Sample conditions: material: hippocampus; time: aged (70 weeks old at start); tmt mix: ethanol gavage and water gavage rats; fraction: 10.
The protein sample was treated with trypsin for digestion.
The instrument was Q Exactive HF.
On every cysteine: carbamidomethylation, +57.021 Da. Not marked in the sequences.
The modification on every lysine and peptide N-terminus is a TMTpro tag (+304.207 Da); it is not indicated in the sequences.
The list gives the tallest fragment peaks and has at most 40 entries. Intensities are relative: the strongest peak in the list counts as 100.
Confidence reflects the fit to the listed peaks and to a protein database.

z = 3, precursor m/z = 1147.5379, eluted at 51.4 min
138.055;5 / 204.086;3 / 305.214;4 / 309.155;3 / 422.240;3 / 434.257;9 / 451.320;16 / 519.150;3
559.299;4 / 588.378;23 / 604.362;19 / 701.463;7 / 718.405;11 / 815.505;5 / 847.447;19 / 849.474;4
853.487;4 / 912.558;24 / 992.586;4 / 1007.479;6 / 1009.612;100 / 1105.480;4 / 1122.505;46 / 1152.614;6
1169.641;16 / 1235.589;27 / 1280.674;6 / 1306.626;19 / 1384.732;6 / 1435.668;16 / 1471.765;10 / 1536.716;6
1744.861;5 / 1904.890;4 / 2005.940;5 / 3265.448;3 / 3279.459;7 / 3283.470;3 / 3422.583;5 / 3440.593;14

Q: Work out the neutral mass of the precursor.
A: 3439.592 Da, from (m/z − 1.00728) × 3.

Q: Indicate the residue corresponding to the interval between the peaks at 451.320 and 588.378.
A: The peaks are 137.058 apart, matching histidine (H) with residue mass 137.059.

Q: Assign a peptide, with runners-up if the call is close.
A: EAVNECDIAETCTGDSSQCPPNLHK
Confidence: 99%

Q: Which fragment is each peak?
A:
* 305.214 = whole tag
* 309.155 = int. PPN
* 422.240 = int. PPNL
* 434.257 = b1
* 451.320 = y1
* 519.150 = int. NECD
* 559.299 = int. PPNLH
* 588.378 = y2
* 604.362 = b3
* 701.463 = y3
* 718.405 = b4
* 815.505 = y4
* 847.447 = b5
* 912.558 = y5
* 992.586 = y6-NH3
* 1007.479 = b6
* 1009.612 = y6
* 1105.480 = b7-NH3
* 1122.505 = b7
* 1152.614 = y7-NH3
* 1169.641 = y7
* 1235.589 = b8
* 1280.674 = y8-NH3
* 1306.626 = b9
* 1384.732 = y9
* 1435.668 = b10
* 1471.765 = y10
* 1536.716 = b11
* 1744.861 = y13
* 1904.890 = y14
* 2005.940 = y15
* 3440.593 = precursor

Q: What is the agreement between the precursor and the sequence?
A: Theory gives m/z 1147.5386; the error is then -0.6 ppm.

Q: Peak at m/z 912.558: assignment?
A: Identity of m/z 912.558: y5 - the last 5 residues (PNLHK), charge 1+.